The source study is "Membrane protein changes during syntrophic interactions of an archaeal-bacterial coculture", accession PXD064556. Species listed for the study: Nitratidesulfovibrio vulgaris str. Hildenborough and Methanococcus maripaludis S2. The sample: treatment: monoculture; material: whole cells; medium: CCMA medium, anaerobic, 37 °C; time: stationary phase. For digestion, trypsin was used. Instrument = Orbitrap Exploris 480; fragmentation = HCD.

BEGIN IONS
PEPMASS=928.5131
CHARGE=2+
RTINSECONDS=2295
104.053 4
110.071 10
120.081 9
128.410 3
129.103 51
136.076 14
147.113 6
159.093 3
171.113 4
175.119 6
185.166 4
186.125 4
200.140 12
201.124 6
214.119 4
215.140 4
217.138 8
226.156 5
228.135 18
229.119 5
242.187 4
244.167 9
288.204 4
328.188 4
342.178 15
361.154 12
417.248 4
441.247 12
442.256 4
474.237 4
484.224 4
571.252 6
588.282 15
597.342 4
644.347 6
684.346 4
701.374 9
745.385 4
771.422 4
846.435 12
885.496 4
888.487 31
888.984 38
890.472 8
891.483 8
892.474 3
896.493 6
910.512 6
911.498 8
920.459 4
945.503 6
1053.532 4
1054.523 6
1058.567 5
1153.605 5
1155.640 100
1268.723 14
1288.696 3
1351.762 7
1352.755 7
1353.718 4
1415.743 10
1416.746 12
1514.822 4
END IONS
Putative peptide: NINVM[+15.9949]IPLVTNVDEIR (prob. 90%)
Modified residues: oxidation on M5
Formula: C80H138N22O26S
Monoisotopic mass: 1854.9873 Da
Error: +13.1 ppm
Explained intensity: 48%
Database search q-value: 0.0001
Protein: Phosphoenolpyruvate synthase (ppsA, Q6LY97)
Position in protein: 596-611
Taxon: Methanococcus maripaludis
Precursor neutral mass: 1855.012 Da
Stretches of unproven order: N1-I2, P7-L8, N11-D13
What each peak is: y10 = 1155.640, b2 = 228.135, b5 = 588.282, b3 = 342.178, y11 = 1268.723, y7 = 846.435, b4 = 441.247, a2 = 200.140, NVM[+15.9949] internal = 361.154, b6 = 701.374, b8 = 911.498, y12-64 iso1 = 1352.755, y12-64 = 1351.762, b5-17 = 571.252, y8 = 945.503, y1 = 175.119, VT internal = 201.124, Imm-M = 104.053, INVM[+15.9949] internal = 474.237, y2 = 288.204, NV-28 internal = 186.125, b6-17 = 684.346, y3 = 417.248, NV internal = 214.119, y13 = 1514.822, y6 = 745.385